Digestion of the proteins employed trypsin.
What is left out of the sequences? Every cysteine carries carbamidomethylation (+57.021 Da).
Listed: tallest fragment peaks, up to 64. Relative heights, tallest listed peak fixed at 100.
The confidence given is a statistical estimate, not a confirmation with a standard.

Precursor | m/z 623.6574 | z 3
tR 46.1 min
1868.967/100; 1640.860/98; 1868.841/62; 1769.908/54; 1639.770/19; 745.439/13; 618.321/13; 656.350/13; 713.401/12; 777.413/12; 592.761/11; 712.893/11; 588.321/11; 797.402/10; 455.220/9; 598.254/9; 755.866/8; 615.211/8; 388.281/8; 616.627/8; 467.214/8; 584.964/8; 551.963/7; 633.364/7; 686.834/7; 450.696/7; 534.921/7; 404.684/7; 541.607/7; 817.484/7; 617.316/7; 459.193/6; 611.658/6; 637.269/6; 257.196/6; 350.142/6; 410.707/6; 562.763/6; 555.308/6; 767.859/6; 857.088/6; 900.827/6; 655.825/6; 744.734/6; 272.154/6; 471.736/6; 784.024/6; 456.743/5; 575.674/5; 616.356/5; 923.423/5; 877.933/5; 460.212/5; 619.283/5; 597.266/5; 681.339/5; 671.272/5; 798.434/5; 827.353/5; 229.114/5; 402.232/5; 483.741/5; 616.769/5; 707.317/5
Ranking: {"VESEIHMVQALEDIKK": "70%"}
Measured neutral mass: 1867.950 Da
Matched peaks:
1868.967: precursor+
1640.860: y14+
1769.908: y15+
745.439: y6+
656.350: y11++
777.413: y13++
712.893: y12++
388.281: y3+
404.684: b7-H2O++
257.196: y2-H2O+
562.763: b10++
229.114: b2+